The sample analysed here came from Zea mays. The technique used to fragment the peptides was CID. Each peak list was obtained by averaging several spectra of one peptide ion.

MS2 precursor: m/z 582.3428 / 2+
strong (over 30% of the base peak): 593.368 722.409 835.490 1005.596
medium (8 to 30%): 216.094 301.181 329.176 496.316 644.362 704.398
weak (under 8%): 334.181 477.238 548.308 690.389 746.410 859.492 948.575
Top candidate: SAGILEPHVLK (0.99)
Calculated monoisotopic mass: 1162.6710 Da | Bonds covered: 6 of 10
Peak assignments:
835.490,y7
593.368,y5
722.409,y6
1005.596,y9
301.181,a4
704.398,y6-H2O
329.176,b4
216.094,b3
496.316,y4
948.575,y8
477.238,internal-LEPH
334.181,internal-PHV